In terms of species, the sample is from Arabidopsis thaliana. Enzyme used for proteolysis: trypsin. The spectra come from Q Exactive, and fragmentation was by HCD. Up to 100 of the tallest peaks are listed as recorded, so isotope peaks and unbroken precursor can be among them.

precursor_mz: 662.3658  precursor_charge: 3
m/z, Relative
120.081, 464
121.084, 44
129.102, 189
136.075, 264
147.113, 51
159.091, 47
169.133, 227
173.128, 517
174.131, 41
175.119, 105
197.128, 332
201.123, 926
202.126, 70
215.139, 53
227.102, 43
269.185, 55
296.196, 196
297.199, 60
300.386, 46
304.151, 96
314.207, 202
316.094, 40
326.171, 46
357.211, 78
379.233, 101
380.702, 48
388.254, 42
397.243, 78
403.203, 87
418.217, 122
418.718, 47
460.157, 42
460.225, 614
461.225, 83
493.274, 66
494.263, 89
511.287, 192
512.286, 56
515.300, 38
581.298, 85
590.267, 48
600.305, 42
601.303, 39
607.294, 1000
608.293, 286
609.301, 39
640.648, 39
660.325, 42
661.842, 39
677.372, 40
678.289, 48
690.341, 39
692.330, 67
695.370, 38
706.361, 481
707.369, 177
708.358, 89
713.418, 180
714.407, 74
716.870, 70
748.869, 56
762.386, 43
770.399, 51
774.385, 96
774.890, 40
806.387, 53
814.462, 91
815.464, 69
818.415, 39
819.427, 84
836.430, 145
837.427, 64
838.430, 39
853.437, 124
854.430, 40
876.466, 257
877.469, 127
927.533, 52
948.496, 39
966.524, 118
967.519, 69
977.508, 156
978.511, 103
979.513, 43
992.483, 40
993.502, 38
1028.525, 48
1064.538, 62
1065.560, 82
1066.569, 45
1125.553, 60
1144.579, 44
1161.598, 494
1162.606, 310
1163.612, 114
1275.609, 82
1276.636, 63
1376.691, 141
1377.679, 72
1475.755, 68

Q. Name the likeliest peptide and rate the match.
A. SLIPVVTNPSTGLVFGNNR (confident, 99%)

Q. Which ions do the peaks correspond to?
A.
m/z 175.119: y1
m/z 403.203: y3
m/z 460.225: y4
m/z 607.294: y5
m/z 304.151: y5++
m/z 706.361: y6
m/z 876.466: y8
m/z 977.508: y9
m/z 1064.538: y10
m/z 1161.598: y11
m/z 581.298: y11++
m/z 1376.691: y13
m/z 1475.755: y14
m/z 201.123: b2
m/z 314.207: b3
m/z 590.267: y5-NH3
m/z 1144.579: y11-NH3
m/z 296.196: b3-H2O
m/z 173.128: a2
m/z 169.133: PV-CO internal
m/z 197.128: PV internal
m/z 397.243: PVVT internal
m/z 511.287: PVVTN internal
m/z 120.081: imm. F
m/z 121.084: imm. F 13C
m/z 174.131: a2 13C
m/z 202.126: b2 13C
m/z 297.199: b3-H2O 13C
m/z 461.225: y4 13C
m/z 512.286: PVVTN internal 13C
m/z 608.293: y5 13C
m/z 609.301: y5 13C2
m/z 707.369: y6 13C
m/z 877.469: y8 13C
m/z 978.511: y9 13C
m/z 979.513: y9 13C2
m/z 1162.606: y11 13C
m/z 1163.612: y11 13C2

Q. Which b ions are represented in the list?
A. b2 and b3.